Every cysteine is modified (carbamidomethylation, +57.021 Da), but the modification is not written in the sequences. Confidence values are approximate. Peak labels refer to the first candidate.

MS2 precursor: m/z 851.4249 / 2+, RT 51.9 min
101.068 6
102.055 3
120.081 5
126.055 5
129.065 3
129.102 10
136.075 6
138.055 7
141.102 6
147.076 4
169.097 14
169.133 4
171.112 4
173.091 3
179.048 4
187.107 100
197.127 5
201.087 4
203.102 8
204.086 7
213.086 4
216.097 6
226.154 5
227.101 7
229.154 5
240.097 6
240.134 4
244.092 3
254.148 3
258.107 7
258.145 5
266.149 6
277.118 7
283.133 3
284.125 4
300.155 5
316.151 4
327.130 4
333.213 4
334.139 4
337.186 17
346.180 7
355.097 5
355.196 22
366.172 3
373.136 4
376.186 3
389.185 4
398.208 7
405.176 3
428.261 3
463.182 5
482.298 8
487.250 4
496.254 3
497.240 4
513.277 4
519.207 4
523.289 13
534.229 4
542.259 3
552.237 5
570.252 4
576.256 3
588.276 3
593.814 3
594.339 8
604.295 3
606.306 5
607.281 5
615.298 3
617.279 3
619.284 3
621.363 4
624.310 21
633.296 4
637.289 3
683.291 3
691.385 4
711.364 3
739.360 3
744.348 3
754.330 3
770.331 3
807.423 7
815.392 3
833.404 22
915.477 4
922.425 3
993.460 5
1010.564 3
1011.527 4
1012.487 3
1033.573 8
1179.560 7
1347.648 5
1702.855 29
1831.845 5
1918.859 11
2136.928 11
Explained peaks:
  187.107 y2
  355.196 b4
  337.186 b4-H2O
  169.097 y2-H2O
  523.289 y6
  1179.560 b14
  266.149 int PAP
  1347.648 b16
  993.460 b12-H2O
  258.145 b3
  240.134 b3-H2O
  284.125 int DAP
  171.112 b2
  244.092 int GDA
  711.364 b8
  922.425 b11-H2O
ID: AVSPDLGAGGDAPAPAPAPA
Posterior probability: 0.90
Modified residues: none
Monoisotopic mass: 1700.8370 Da
Error: -1.0 ppm
Share of listed intensity explained: 32%
Observed mass: 1700.835 Da
Order not fixed by the main ion series: A1-V2, D5-A8, G9-A14, P15-A16, P17-A18, P19-A20

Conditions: Species sampled: Mus musculus. No enzymatic digestion preceded the measurement of these peptides. These spectra were measured on Q Exactive.